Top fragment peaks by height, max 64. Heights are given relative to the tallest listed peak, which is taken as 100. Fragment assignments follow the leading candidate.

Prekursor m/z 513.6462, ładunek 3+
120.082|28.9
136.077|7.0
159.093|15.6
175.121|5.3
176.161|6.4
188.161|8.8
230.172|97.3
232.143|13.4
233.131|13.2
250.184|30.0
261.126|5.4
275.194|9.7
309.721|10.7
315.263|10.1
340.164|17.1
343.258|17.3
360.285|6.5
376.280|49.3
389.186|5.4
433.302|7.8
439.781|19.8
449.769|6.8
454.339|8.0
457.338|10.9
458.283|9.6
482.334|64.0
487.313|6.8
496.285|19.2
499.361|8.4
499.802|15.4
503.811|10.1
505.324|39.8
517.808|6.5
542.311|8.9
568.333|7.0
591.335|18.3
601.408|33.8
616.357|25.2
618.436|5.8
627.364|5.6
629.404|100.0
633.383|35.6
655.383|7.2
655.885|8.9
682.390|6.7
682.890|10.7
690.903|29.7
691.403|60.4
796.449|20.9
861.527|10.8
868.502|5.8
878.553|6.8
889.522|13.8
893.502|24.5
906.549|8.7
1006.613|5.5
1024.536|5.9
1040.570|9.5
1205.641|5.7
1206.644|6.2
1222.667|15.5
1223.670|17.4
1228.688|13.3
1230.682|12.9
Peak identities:
m/z 376.280: y_1
m/z 505.324: y_2
m/z 633.383: y_3
m/z 796.449: y_4
m/z 893.502: y_5
m/z 1040.570: y_6
m/z 343.258: b_1
m/z 499.361: b_2
m/z 250.184: b_2^2
m/z 906.549: b_5
m/z 517.808: b_6^2
m/z 487.313: y_2-H2O
m/z 616.357: y_3-NH3
m/z 482.334: b_2-NH3
m/z 629.404: b_3-NH3
m/z 889.522: b_5-NH3
m/z 315.263: a_1
m/z 618.436: a_3
m/z 878.553: a_5
m/z 233.131: internal PY-CO
m/z 261.126: internal PY
m/z 389.186: internal PYQ
m/z 120.082: F immonium
m/z 136.077: Y immonium
m/z 230.172: intact tag
Best match: (+229.16)-LRFPYQEK(+229.16) (almost certain)
PTMs: a TMT 6/10/11-plex tag on the N-terminus and a TMT 6/10/11-plex tag on K8; Molecular formula: C67[13C]8H117N15[15N]2O17; From protein: Phenylalanine--tRNA ligase beta subunit (pheT, B8G0L9); Organism: Desulfitobacterium hafniense; Residues whose order the peaks leave open: none

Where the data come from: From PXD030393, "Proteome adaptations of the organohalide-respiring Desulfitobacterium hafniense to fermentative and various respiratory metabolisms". The biological material was derived from Desulfitobacterium hafniense DCB-2. Desulfitobacterium hafniense strain DCB-2 was grown in six conditions (pyruvate fermentation and five respiratory combinations of electron donors: pyruvate, lactate, H2; and acceptors: fumarate, the organohalide 3-chloro-4-hydroxyphenylacetate) to identify proteins linked to each energy metabolism. Triplicate cultures (18 samples) were split over two TMT10plex sets with a pooled bridge channel, each set fractionated into 12 OFF-Gel fractions. The sample: strain: DCB-2; material: cells; extract: OFF-Gel peptide fraction; fraction: 12. Digestion was done with trypsin. How were the spectra acquired? On Orbitrap Fusion Lumos, using HCD.